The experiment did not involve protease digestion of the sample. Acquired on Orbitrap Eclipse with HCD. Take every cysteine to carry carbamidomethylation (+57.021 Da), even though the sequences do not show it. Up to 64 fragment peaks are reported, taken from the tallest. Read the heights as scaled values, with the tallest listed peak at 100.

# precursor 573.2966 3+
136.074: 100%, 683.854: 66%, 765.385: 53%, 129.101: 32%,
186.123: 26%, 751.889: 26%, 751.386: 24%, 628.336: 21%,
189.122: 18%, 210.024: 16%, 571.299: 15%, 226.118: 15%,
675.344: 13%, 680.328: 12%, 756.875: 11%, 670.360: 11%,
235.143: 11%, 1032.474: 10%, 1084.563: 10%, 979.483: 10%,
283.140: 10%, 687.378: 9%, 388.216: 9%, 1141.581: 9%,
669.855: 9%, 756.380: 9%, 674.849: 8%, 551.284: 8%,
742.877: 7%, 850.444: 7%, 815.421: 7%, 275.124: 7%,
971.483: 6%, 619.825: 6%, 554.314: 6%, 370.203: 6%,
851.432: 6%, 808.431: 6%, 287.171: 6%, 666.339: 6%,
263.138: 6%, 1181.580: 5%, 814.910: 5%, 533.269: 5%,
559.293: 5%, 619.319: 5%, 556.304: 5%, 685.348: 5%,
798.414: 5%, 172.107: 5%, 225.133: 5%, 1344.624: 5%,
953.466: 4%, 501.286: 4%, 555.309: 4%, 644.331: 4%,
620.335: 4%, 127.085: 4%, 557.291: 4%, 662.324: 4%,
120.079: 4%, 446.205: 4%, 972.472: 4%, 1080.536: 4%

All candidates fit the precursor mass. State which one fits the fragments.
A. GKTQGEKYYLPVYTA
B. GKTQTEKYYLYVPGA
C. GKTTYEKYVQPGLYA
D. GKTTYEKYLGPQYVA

D = GKTTYEKYLGPQYVA.

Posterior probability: 0.99
Interpreted peaks: immonium Y 136.07, b2 186.12, y2 189.12, PQ internal 226.12, YV-CO internal 235.14, YV internal 263.14, GPQ internal 283.14, b3 287.17, b4-H2O 370.20, b4 388.22, GPQY internal 446.21, b5-H2O 533.27, b5 551.28, b10(2+) 571.30, b11(2+) 619.83, b6-H2O 662.32, b12-H2O(2+) 674.85, b12-NH3(2+) 675.34, b6 680.33, b12(2+) 683.85, b13-H2O(2+) 756.38, b13-NH3(2+) 756.88, b13(2+) 765.39, b7 808.43, b14(2+) 814.91, b8-H2O 953.47, b8 971.48, b9 1084.56, b10 1141.58